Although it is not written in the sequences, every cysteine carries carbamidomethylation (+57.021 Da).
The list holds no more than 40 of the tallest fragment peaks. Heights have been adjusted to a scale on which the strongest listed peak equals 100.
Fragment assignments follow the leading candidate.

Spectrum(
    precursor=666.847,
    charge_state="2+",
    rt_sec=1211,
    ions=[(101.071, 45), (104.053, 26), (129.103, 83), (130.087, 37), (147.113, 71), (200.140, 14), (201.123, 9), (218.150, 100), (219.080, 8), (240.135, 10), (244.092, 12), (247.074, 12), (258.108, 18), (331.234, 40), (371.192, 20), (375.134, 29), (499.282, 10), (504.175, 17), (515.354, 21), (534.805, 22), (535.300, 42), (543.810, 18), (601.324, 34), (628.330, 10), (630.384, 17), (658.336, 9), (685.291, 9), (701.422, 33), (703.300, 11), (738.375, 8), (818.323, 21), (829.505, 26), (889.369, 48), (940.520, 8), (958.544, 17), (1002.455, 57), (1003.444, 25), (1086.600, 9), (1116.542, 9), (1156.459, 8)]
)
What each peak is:
- y1, 147.113
- y2, 218.150
- y3, 331.234
- y5, 515.354
- y6, 630.384
- y7, 701.422
- y8, 829.505
- y9, 958.544
- y10, 1086.600
- y10(2+), 543.810
- y11(2+), 601.324
- b2, 247.074
- b3, 375.134
- b4, 504.175
- b6, 703.300
- b7, 818.323
- b8, 889.369
- b9, 1002.455
- y1-18, 129.103
- y1-17, 130.087
- y2-18, 200.140
- y2-17, 201.123
- y10-18(2+), 534.805
- y10-17(2+), 535.300
- b6-18, 685.291
- a2, 219.080
- p-17(2+), 658.336
- internal DQ, 244.092
- internal QE, 258.108
- internal ADAI, 371.192
- immonium Q, 101.071
- immonium M, 104.053
Call: MDQEKADAILAK [0.99]
Explained intensity: 91% | Bond coverage: 11 of 11 | Species: Anaerostipes caccae | Observed mass: 1331.679 Da | Order not fixed by the main ion series: none

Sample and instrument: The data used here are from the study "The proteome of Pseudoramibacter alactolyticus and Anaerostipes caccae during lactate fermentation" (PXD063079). Organisms in this study: Anaerostipes caccae and Pseudoramibacter alactolyticus. Sample details: material: cells; time: mid-exponential phase. Proteolysis was carried out with trypsin. The instrument was Q Exactive, and the fragmentation method was HCD.